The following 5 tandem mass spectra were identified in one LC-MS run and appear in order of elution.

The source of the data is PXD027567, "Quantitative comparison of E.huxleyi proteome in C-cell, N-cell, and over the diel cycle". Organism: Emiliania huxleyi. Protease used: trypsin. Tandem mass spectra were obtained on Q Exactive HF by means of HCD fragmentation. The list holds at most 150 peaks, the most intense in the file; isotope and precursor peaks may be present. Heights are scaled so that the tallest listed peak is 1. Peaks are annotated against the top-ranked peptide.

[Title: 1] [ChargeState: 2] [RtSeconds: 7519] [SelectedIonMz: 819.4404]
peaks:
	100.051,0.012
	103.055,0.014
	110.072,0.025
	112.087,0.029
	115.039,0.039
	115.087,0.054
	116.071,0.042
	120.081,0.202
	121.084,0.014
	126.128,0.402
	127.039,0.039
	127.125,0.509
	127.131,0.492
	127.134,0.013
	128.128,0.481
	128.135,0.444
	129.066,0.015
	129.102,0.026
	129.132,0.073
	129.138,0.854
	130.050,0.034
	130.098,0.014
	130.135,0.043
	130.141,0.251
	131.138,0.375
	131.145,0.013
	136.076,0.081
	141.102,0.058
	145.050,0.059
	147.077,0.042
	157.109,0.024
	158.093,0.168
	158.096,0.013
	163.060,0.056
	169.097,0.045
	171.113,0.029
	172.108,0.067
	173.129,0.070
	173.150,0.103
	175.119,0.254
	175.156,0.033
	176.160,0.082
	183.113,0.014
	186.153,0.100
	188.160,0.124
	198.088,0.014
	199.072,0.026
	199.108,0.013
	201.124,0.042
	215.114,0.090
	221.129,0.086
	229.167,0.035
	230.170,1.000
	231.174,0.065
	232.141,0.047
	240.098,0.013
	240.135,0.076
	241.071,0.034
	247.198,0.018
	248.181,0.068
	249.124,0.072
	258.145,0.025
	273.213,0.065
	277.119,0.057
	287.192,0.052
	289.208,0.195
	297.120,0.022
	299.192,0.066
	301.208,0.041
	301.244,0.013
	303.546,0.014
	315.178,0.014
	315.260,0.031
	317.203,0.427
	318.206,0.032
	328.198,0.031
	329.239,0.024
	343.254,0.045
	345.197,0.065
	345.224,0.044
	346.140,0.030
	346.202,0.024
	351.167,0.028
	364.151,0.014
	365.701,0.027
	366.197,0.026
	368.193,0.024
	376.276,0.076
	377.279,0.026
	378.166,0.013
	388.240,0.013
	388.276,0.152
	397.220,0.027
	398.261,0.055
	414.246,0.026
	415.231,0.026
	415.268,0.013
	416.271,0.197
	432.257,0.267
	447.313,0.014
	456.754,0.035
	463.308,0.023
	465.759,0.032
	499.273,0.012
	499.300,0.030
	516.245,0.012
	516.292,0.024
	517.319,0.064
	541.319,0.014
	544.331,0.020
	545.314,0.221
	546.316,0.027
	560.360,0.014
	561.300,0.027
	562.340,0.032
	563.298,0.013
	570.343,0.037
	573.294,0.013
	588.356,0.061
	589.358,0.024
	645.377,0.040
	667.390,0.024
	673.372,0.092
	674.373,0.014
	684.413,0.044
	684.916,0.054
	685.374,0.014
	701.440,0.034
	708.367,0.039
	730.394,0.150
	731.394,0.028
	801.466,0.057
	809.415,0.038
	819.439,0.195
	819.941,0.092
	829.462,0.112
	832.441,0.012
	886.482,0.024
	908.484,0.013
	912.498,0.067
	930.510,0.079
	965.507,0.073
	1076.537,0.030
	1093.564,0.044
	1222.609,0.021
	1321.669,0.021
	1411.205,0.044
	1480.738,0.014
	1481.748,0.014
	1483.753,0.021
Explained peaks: y1 (175.119), y2 (232.141), y3 (345.224), y4 (432.257), y5 (561.300), y6 (708.367), y7 (809.415), y8 (908.484), y9 (965.507), y10 (1093.564), y11 (1222.609), y12 (1321.669), b1 (317.203), b2 (416.271), b3 (545.314), b4 (673.372), b5 (730.394), b6 (829.462), b7 (930.510), y1-H2O (157.109), y1-NH3 (158.093), y2-NH3 (215.114), y3-NH3 (328.198), y4-H2O (414.246), y4-NH3 (415.231), y10-NH3 (1076.537), b2-H2O (398.261), b7-H2O (912.498), a1 (289.208), a2 (388.276), a3 (517.319), a4 (645.377), a6 (801.466), p++ (819.439), internal LG (171.113), internal VT-CO (173.129), internal VT-H2O (183.113), internal VT (201.124), internal TF-CO (221.129), internal GVT-H2O (240.135), internal TF (249.124), internal GVT (258.145), internal FE (277.119), internal FES-H2O (346.140), internal FES (364.151), internal TFE (378.166), immonium R-NH3 (112.087), immonium F (120.081), whole tag (230.170), reporter (126.128), reporter (127.125), reporter (127.131), reporter (127.134), reporter (128.128), reporter (128.135), reporter (129.132), reporter (129.138), reporter (130.135), reporter (130.141), reporter (131.138), reporter (131.145), immonium F isotope (121.084), whole tag isotope (231.174), b1 isotope (318.206), b3 isotope (546.316), b4 isotope (674.373), b5 isotope (731.394), p++ isotope (819.941)
Candidate peptides: {"(tmt)-SVEQGVTFESLGR": "99%"}
Modified residues: a TMT 6/10/11-plex tag on the N-terminus
Error: +2.4 ppm
Explained intensity: 77%
Precursor neutral mass: 1636.866 Da
Peptide ends: one end was not made by the enzyme

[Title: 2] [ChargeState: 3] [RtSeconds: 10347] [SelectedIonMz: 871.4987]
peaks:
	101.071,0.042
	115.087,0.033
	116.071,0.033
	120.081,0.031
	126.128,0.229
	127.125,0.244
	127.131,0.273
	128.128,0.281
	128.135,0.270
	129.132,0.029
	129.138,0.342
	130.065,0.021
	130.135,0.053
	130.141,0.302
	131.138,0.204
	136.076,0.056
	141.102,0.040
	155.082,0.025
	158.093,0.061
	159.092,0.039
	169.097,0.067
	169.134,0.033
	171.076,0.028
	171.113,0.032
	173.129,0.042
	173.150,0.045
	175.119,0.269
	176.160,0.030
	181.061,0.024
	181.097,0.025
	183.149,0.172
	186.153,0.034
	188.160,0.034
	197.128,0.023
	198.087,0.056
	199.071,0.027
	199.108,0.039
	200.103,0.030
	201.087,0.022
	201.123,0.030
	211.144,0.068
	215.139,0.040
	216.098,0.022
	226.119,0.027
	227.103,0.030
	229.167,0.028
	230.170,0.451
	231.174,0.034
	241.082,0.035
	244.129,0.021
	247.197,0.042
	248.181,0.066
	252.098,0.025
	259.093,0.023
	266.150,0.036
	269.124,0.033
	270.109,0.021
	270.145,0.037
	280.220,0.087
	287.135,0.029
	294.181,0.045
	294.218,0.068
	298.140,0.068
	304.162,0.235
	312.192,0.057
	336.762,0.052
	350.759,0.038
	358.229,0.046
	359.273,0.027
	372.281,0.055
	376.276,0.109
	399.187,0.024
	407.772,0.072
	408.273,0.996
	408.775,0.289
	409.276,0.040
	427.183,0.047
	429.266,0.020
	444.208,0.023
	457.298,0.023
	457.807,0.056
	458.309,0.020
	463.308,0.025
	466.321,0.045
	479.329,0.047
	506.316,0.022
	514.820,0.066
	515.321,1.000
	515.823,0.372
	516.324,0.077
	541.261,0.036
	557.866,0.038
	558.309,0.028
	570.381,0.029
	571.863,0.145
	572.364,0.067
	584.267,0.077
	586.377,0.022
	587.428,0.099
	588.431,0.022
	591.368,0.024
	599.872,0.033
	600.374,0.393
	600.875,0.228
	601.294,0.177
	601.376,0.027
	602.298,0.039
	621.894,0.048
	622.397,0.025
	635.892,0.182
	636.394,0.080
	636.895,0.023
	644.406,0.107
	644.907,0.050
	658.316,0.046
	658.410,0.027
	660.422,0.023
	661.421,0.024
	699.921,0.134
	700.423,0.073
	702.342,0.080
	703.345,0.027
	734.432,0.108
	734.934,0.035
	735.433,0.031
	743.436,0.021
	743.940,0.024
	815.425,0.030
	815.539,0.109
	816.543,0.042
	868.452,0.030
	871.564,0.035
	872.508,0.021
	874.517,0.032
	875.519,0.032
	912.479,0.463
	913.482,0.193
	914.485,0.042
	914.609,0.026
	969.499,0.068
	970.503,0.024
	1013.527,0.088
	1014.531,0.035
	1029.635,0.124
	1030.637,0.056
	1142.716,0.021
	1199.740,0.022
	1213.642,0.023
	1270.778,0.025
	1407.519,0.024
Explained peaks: y1 (175.119), y2 (304.162), y5 (601.294), y6 (702.342), y7 (815.425), y8 (912.479), y9 (1013.527), y11 (1213.642), b1 (587.428), b1++ (294.218), b2++ (350.759), b3 (815.539), b3++ (408.273), b4 (914.609), b4++ (457.807), b5 (1029.635), b5++ (515.321), b6 (1142.716), b6++ (571.863), b7 (1199.740), b7++ (600.374), b8 (1270.778), b8++ (635.892), b9++ (699.921), b10++ (743.436), y1-NH3 (158.093), y2-NH3 (287.135), y5-NH3 (584.267), b5-H2O++ (506.316), b7-H2O++ (591.368), b10-H2O++ (734.432), internal PA-CO (141.102), internal PA (169.097), internal LG (171.113), internal SL-CO (173.129), internal TP-H2O (181.097), internal PI-CO (183.149), internal LT-H2O (197.128), internal QS-H2O (198.087), internal TP (199.108), internal AQ (200.103), internal AE (201.087), internal SL (201.123), internal PI (211.144), internal LT (215.139), internal QS (216.098), internal EE-H2O (241.082), internal EE (259.093), internal TPA (270.145), internal LTP-H2O (294.181), internal PAE (298.140), internal LTP (312.192), internal TPAE (399.187), internal PAEE (427.183), immonium Q (101.071), whole tag (230.170), reporter (126.128), reporter (127.125), reporter (127.131), reporter (128.128), reporter (128.135), reporter (129.132), reporter (129.138), reporter (130.135), reporter (130.141), reporter (131.138), whole tag isotope (231.174), b3++ isotope (408.775), b3++ 2nd isotope (409.276), b4++ isotope (458.309), b5++ isotope (515.823), b5++ 2nd isotope (516.324), b6++ isotope (572.364), b1 isotope (588.431), b7++ isotope (600.875), b7++ 2nd isotope (601.376), y5 isotope (602.298), b8++ isotope (636.394), b8++ 2nd isotope (636.895), b9++ isotope (700.423), y6 isotope (703.345), b10-H2O++ isotope (734.934), b10-H2O++ 2nd isotope (735.433), b10++ isotope (743.940), b3 isotope (816.543), y8 isotope (913.482), y8 2nd isotope (914.485), y9 isotope (1014.531), b5 isotope (1030.637)
Candidate peptides: {"(tmt)-K(tmt)IDVDLGAQSLTPITPAEER with an M+1 precursor": "99%"}
Modified residues: a TMT 6/10/11-plex tag on the N-terminus and a TMT 6/10/11-plex tag on K1
Explained intensity: 82%
Precursor neutral mass: 2611.474 Da (M+1 peak)

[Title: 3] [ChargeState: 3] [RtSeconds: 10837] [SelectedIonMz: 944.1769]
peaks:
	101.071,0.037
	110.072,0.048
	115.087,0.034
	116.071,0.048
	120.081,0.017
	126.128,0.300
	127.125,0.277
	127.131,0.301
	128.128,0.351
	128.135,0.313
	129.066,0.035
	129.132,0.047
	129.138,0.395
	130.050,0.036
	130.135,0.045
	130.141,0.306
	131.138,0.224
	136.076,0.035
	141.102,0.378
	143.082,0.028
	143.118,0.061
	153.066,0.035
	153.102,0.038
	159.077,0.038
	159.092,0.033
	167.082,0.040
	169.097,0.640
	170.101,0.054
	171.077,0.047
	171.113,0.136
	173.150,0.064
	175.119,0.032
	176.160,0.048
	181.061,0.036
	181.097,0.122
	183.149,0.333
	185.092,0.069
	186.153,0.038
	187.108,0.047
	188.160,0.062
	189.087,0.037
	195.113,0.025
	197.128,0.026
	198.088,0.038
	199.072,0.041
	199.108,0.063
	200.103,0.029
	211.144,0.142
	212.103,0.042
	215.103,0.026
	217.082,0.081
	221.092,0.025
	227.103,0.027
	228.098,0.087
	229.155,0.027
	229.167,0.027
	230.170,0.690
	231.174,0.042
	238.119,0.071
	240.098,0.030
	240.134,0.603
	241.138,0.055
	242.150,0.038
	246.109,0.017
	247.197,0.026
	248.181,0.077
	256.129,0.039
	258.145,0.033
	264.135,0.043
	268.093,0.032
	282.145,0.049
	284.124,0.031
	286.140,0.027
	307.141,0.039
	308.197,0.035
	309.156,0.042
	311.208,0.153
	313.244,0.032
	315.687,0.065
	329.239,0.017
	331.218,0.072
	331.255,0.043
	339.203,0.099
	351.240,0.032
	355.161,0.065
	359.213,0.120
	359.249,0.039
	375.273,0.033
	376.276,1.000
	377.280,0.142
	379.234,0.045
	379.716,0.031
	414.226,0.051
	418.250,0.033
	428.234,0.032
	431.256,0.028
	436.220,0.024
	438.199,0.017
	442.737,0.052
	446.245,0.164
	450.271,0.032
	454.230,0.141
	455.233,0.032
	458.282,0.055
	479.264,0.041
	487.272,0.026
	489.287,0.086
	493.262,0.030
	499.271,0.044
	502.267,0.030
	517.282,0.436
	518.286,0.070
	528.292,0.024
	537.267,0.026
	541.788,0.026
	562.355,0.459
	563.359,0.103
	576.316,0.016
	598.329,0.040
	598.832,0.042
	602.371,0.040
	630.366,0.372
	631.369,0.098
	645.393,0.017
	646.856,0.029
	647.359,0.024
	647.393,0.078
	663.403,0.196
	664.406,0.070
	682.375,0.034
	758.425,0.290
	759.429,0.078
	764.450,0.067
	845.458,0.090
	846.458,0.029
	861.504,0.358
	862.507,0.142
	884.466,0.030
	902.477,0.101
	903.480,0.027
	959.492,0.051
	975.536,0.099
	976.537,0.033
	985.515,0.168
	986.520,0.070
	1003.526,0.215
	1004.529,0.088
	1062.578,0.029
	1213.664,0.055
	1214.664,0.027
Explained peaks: y1 (376.276), y2 (562.355), y3 (663.403), y4 (764.450), y5 (861.504), y5++ (431.256), y7 (1062.578), b1 (359.213), b2 (446.245), b3 (517.282), b4 (630.366), b5 (758.425), b6 (845.458), b7 (902.477), b8 (1003.526), b10 (1213.664), y1-NH3 (359.249), y3-H2O (645.393), b2-H2O (428.234), b3-H2O (499.271), b7-H2O (884.466), b8-H2O (985.515), a1 (331.218), a2 (418.250), a3 (489.287), a4 (602.371), a8 (975.536), internal AA-CO (115.087), internal PA-CO (141.102), internal AA (143.082), internal AV-CO (143.118), internal SA (159.077), internal PA (169.097), internal TS-H2O (171.077), internal AV (171.113), internal TP-H2O (181.097), internal PL-CO (183.149), internal VD-CO (187.108), internal TS (189.087), internal DT-H2O (199.072), internal TP (199.108), internal PL (211.144), internal NP (212.103), internal VD (215.103), internal DT (217.082), internal SGT-H2O (228.098), internal GTP-H2O (238.119), internal PAA (240.134), internal LQ (242.150), internal SGT (246.109), internal GTP (256.129), internal AVD (286.140), internal PLP (308.197), internal PAAV (339.203), internal PLPA (379.234), internal PLPAA (450.271), internal PAAVD (454.230), immonium Q (101.071), immonium W (159.092), whole tag (230.170), reporter (126.128), reporter (127.125), reporter (127.131), reporter (128.128), reporter (128.135), reporter (129.132), reporter (129.138), reporter (130.135), reporter (130.141), reporter (131.138), internal PA isotope (170.101), whole tag isotope (231.174), internal PAA isotope (241.138), y1 isotope (377.280), internal PAAVD isotope (455.233), b3 isotope (518.286), y2 isotope (563.359), b4 isotope (631.369), y3 isotope (664.406), b5 isotope (759.429), b6 isotope (846.458), y5 isotope (862.507), b7 isotope (903.480), a8 isotope (976.537), b8-H2O isotope (986.520), b8 isotope (1004.529), b10 isotope (1214.664)
Candidate peptides: {"(tmt)-ESALQSGTPLPAAVDTSNPTTWK(tmt) with an M+1 precursor": "99%"}
Modified residues: a TMT 6/10/11-plex tag on the N-terminus and a TMT 6/10/11-plex tag on K23
Explained intensity: 84%
Precursor neutral mass: 2829.509 Da (M+1 peak)

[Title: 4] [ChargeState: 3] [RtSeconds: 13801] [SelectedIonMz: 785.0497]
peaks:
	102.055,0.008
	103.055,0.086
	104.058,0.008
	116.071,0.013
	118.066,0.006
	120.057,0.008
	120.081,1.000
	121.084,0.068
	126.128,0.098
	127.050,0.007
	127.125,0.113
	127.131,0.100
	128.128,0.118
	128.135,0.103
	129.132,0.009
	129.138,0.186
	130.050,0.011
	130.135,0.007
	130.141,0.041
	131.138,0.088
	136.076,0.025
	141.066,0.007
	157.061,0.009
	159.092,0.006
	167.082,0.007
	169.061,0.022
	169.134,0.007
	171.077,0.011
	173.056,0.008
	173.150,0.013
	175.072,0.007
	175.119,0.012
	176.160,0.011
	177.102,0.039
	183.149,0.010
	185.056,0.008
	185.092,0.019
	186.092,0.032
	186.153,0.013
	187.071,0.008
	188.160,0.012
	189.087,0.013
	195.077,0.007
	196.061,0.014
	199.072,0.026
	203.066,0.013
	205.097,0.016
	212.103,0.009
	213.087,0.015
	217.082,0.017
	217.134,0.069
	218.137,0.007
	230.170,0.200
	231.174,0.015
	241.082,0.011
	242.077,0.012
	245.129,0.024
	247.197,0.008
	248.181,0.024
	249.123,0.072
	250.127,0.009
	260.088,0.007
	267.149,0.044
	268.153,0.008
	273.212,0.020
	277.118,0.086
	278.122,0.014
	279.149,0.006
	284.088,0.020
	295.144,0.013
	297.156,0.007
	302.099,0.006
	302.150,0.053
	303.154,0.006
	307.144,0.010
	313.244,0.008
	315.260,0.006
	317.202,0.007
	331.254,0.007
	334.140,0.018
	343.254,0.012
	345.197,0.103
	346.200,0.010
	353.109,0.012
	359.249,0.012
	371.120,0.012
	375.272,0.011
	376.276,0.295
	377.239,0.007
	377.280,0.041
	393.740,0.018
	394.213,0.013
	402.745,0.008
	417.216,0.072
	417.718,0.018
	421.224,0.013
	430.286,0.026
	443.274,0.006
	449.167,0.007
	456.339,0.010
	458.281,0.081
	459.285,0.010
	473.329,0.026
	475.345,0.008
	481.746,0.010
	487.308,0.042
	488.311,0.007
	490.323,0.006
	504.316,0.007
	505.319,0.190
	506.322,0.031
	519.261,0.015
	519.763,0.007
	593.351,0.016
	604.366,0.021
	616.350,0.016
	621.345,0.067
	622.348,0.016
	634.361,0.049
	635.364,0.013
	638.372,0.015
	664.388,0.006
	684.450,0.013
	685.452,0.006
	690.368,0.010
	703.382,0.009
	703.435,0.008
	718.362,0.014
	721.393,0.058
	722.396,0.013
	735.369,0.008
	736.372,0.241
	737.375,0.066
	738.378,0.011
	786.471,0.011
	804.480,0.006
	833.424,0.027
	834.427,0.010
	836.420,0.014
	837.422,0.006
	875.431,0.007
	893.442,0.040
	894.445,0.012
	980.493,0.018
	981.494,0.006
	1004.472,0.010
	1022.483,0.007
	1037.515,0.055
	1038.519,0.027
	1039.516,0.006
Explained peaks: y1 (376.276), y2 (505.319), y3 (634.361), y4 (721.393), y5 (836.420), y6 (893.442), y7 (1022.483), b1 (345.197), b2 (458.281), b3 (621.345), b4 (736.372), b5 (833.424), b6 (980.493), b7 (1037.515), y1-NH3 (359.249), y2-H2O (487.308), y3-H2O (616.350), y4-H2O (703.382), y6-H2O (875.431), y7-H2O (1004.472), b4-H2O (718.362), a1 (317.202), a2 (430.286), a3 (593.351), internal EG-H2O (169.061), internal GD (173.056), internal DS-CO (175.072), internal FG-CO (177.102), internal DS-H2O (185.056), internal DP-CO (185.092), internal EG (187.071), internal SE-CO (189.087), internal SE-H2O (199.072), internal DS (203.066), internal FG (205.097), internal DP (213.087), internal SE (217.082), internal PF-CO (217.134), internal GDS-H2O (242.077), internal PF (245.129), internal FE-CO (249.123), internal GDS (260.088), internal FF-CO (267.149), internal FE (277.118), internal EGD-H2O (284.088), internal FF (295.144), internal EGD (302.099), internal PFG (302.150), internal FEG (334.140), internal FEGD (449.167), immonium E (102.055), immonium F (120.081), immonium Y (136.076), whole tag (230.170), reporter (126.128), reporter (127.125), reporter (127.131), reporter (128.128), reporter (128.135), reporter (129.132), reporter (129.138), reporter (130.135), reporter (130.141), reporter (131.138), immonium F isotope (121.084), internal PF-CO isotope (218.137), whole tag isotope (231.174), internal FE-CO isotope (250.127), internal FF-CO isotope (268.153), internal FE isotope (278.122), internal PFG isotope (303.154), b1 isotope (346.200), y1 isotope (377.280), b2 isotope (459.285), y2-H2O isotope (488.311), y2 isotope (506.322), b3 isotope (622.348), y3 isotope (635.364), y4 isotope (722.396), b4 isotope (737.375), b4 2nd isotope (738.378), b5 isotope (834.427), y5 isotope (837.422), y6 isotope (894.445), b6 isotope (981.494), b7 isotope (1038.519), b7 2nd isotope (1039.516)
Candidate peptides: {"(tmt)-DLYDPFGFFEGDSEEK(tmt)": "99%"}
Modified residues: a TMT 6/10/11-plex tag on the N-terminus and a TMT 6/10/11-plex tag on K16
Error: +2.9 ppm
Explained intensity: 85%
Precursor neutral mass: 2352.127 Da
Peptide ends: one end was not made by the enzyme

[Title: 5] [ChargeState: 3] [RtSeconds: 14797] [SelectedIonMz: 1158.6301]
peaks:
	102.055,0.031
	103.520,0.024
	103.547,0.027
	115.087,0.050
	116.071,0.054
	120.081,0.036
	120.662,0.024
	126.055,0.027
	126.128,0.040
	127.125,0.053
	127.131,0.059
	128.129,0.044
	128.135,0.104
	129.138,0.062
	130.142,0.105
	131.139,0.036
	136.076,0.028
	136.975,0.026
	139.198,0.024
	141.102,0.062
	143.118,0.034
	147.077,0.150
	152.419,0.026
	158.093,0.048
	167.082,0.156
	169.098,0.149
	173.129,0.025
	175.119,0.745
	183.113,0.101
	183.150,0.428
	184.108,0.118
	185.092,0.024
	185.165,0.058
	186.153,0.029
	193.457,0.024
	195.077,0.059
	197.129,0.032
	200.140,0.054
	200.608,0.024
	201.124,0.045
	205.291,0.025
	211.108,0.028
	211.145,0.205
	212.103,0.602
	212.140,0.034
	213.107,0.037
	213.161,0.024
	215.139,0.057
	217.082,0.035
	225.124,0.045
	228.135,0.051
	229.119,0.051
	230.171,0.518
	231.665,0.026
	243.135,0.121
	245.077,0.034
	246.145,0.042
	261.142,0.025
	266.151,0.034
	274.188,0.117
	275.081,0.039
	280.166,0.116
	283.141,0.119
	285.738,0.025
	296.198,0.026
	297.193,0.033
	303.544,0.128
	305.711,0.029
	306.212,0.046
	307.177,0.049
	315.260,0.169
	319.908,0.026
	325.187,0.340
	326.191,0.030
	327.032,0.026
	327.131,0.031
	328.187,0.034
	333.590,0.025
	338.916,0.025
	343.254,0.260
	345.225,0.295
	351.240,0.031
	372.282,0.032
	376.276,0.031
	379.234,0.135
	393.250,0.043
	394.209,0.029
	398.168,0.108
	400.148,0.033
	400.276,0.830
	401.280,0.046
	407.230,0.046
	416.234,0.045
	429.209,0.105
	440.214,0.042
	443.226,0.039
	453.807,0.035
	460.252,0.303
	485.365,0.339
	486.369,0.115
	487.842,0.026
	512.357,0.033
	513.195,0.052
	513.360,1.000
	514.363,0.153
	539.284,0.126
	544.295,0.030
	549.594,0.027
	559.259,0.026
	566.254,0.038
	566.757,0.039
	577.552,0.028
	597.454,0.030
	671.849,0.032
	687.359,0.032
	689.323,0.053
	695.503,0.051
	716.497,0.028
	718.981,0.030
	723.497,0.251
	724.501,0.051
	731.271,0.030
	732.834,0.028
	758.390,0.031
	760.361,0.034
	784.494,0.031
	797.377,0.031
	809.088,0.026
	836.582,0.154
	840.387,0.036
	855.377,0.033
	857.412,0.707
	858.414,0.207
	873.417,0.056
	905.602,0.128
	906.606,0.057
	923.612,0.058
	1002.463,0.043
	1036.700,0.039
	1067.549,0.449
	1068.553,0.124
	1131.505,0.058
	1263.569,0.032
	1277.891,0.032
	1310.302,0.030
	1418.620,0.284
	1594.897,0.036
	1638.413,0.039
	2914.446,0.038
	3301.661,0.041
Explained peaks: y1 (175.119), y2 (274.188), y3 (345.225), y4 (460.252), y6 (689.323), y7 (760.361), y8 (857.412), y8++ (429.209), y10 (1067.549), b1 (343.254), b2 (400.276), b3 (513.360), b5 (723.497), b6 (836.582), b7 (923.612), b8 (1036.700), y1-NH3 (158.093), y4-NH3 (443.226), y8-NH3 (840.387), b7-H2O (905.602), a1 (315.260), a2 (372.282), a3 (485.365), a5 (695.503), internal PA-CO (141.102), internal PA (169.098), internal IS-CO (173.129), internal IS-H2O (183.113), internal IP-CO (183.150), internal PN-CO (184.108), internal LV-CO (185.165), internal NL-CO (200.140), internal IS (201.124), internal IP (211.145), internal PN (212.103), internal LV (213.161), internal DT (217.082), internal NL (228.135), internal LD (229.119), internal NC(cam) (275.081), internal PAN (283.141), internal PNL (325.187), internal DPN (327.131), internal LVD (328.187), internal PIPA (379.234), internal PAND (398.168), internal DPNL (440.214), internal PANDD (513.195), internal PNLVD (539.284), whole tag (230.171), reporter (126.128), reporter (127.125), reporter (127.131), reporter (128.129), reporter (128.135), reporter (129.138), reporter (130.142), reporter (131.139), internal PN isotope (213.107), internal PNL isotope (326.191), b2 isotope (401.280), a3 isotope (486.369), b3 isotope (514.363), b5 isotope (724.501), y8 isotope (858.414), b7-H2O isotope (906.606), y10 isotope (1068.553)
Candidate peptides: {"(tmt)-LGIPIISILDTNC(cam)DPNLVDIPIPANDDAVR with an M+1 precursor": "98%"}
Modified residues: a TMT 6/10/11-plex tag on the N-terminus and carbamidomethylation on C13
Explained intensity: 76%
Precursor neutral mass: 3472.868 Da (M+1 peak)